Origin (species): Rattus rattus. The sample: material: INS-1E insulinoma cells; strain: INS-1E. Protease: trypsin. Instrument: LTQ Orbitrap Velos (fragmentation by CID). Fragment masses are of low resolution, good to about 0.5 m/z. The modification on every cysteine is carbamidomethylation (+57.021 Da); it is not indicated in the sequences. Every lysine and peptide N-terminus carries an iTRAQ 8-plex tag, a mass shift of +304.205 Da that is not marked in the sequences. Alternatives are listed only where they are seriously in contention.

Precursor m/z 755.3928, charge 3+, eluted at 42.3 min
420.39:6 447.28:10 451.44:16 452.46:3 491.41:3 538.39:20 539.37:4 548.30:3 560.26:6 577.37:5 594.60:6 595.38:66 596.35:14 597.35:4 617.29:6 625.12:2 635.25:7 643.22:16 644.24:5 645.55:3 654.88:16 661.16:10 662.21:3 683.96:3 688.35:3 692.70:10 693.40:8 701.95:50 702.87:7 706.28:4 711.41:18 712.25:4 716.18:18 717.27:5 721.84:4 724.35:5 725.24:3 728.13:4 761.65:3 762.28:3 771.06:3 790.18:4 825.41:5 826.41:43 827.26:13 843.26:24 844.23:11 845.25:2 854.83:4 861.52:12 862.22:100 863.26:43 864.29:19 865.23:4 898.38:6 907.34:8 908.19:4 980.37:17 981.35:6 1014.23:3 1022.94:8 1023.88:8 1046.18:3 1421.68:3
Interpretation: DAGSVQPSM[Oxidation]DLTFGSK (confidence 99%)
Modifications: oxidation on M9 | Calculated monoisotopic mass: 2263.1616 Da | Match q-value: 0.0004 | Protein match: Progranulin (Grn, P23785) | Protein positions: 495-510
Matched peaks:
* 420.39 = b1
* 451.44 = y1
* 452.46 = y1 M+1
* 491.41 = b2
* 538.39 = y2
* 539.37 = y2 M+1
* 548.30 = b3
* 577.37 = y3-H2O
* 595.38 = y3
* 596.35 = y3 M+1
* 617.29 = b4-H2O
* 635.25 = b4
* 654.88 = b10(2+)
* 701.95 = y10(2+)
* 711.41 = b11(2+)
* 724.35 = y4-H2O
* 725.24 = y4-H2O M+1
* 825.41 = y5-H2O
* 826.41 = b13-H2O(2+) or y5-NH3
* 843.26 = y5
* 844.23 = y5 M+1
* 862.22 = b6
* 863.26 = b6 M+1
* 907.34 = b15(2+)
* 1421.68 = b11